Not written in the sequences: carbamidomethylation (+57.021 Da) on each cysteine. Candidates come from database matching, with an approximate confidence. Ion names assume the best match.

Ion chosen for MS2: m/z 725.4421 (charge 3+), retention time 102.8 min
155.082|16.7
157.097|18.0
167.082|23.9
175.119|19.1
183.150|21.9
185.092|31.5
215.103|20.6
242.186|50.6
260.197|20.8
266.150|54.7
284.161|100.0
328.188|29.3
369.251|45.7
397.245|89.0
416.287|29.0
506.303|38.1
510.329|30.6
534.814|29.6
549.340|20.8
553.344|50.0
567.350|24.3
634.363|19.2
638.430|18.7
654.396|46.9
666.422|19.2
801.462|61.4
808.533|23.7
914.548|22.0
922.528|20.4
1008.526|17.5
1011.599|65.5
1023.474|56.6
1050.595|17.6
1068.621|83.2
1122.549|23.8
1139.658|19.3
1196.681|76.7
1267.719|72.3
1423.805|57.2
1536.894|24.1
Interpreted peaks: y2 at 260.197; y4 at 416.287; y5 at 553.344; y6 at 654.396; y7 at 801.462; y8 at 914.548; y9 at 1011.599; y9^2+ at 506.303; y10 at 1068.621; y10^2+ at 534.814; y11 at 1139.658; y12 at 1196.681; y13 at 1267.719; y13^2+ at 634.363; y15 at 1423.805; y16 at 1536.894; b2 at 242.186; b6 at 638.430; b8 at 808.533; internal GP at 155.082; internal GV at 157.097; internal PS-18 at 167.082; internal PS at 185.092; internal PSV-18 at 266.150; internal PSV at 284.161; internal PSVI at 397.245; internal PSVII at 510.329; internal PSVIIG at 567.350
Plausible peptides: {"LKPSVIIGVAGAGPLFTHGVIK": 0.99}
Mods: none
Elemental formula: C103H172N26O25
Calculated mass: 2173.2987 Da
Error: +2.7 ppm
Share of listed intensity explained: 79%
Protein match: NAD-dependent malic enzyme, mitochondrial (Me2, Q99KE1)
Measured neutral mass: 2173.304 Da
Residues whose order the peaks leave open: L1-K2, P3-I6, G19-V20, I21-K22

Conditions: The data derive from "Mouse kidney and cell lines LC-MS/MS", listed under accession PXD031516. The sample derives from Mus musculus. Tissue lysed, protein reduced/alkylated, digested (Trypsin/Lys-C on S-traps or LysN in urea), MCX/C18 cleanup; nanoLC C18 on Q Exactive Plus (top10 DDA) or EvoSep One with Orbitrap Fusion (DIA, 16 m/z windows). The sample: genotype: wild type. Proteolysis was carried out with trypsin. Fragmentation was done with HCD.